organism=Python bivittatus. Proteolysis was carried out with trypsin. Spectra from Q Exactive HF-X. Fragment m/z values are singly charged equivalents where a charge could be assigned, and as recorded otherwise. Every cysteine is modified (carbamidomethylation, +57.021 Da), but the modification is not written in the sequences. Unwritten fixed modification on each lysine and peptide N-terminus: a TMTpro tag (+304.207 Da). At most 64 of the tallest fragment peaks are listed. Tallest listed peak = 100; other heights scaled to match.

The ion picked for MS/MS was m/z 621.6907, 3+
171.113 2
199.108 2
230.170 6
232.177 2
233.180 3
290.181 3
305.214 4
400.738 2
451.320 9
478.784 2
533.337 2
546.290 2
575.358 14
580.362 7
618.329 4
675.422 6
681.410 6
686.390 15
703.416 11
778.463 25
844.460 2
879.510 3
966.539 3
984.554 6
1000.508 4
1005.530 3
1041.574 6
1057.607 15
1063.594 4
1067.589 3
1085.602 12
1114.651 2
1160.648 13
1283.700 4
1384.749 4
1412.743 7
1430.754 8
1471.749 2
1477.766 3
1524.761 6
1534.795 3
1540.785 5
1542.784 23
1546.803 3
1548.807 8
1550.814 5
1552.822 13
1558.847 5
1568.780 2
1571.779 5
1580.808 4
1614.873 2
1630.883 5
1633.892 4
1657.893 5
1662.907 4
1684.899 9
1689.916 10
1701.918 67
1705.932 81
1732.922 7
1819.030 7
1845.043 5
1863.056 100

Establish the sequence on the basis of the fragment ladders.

Precursor m/z = 621.6907, charge = 3+, neutral mass = 1862.050 Da.

y ladder from the C-terminus, baseline water + proton = 19.018:
y1 451.320: +432.302 = K(+304.21)
y2 580.362: +129.042 = E
y3 681.410: +101.048 = T
y4 778.463: +97.053 = P
y5 879.510: +101.047 = T
y6 966.539: +87.029 = S
y7 1063.594: +97.055 = P
y8 1160.648: +97.054 = P
MH+ - last y ion: 702.41 = a stretch of undetermined residues

From a start of one proton (1.007), the b ions read from the N-terminal end:
b2 575.358: +574.351 = tentatively N + R, after taking off the terminal +304.21, order unknown
b3 703.416: +128.058 = Q
b? 984.554: +281.138 = a stretch of undetermined residues
b? 1085.602: +101.048 = T
b? 1283.700: +198.098 = tentatively P + T, order unknown
b? 1412.743: +129.043 = E
Last b ion to MH+ minus water: 432.30 = K(+304.21)

Putting the steps together: {574.351}QPPSTPTEK. This is not a full sequence.

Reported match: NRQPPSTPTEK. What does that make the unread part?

Gap 574.351 -> (+304.21)-NR (574.351)
Total: 1862.051 Da calculated, 1862.050 Da from the precursor.

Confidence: very strong
Assigned peaks:
whole tag 305.214
b4++ 400.738
y1 451.320
b2 575.358
y2 580.362
a3 675.422
y3 681.410
b3-NH3 686.390
b3 703.416
y4 778.463
y5 879.510
y6 966.539
b6 984.554
a7 1057.607
y7 1063.594
b7-H2O 1067.589
b7 1085.602
y8 1160.648
b9 1283.700
a10 1384.749
b10 1412.743
parent 1863.056